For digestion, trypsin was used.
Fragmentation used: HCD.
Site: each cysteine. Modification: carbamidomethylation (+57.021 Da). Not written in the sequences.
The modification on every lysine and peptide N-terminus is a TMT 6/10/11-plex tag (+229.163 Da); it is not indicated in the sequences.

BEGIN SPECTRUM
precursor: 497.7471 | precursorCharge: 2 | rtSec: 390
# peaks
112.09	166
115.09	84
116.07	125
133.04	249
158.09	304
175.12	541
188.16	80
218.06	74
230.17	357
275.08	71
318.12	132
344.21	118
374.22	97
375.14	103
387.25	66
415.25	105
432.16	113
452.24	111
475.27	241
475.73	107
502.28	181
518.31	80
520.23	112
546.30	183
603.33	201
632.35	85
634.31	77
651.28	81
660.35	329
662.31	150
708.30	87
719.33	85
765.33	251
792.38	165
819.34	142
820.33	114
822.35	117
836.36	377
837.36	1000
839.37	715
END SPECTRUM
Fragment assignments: 175.12 y1, 230.17 whole tag, 660.35 b6, 158.09 y1-NH3, 133.04 imm(C(cam)), 475.27 b3, 603.33 b5, 546.30 b4, 112.09 imm(R-NH3), 318.12 y2-NH3, 432.16 y4-NH3, 520.23 y5, 375.14 y3-NH3, 374.22 b2, 708.30 y7, 632.35 a6, 518.31 a4, 275.08 internal GGC
Peptide: GSTAGGCR (confidence 99%)
PTMs: only the fixed ones; Elemental formula: C35[13C]4H68N13[15N]O14S; Calculated mass: 993.4865 Da; Mass error: -6.9 ppm; Bond coverage: 7 of 7; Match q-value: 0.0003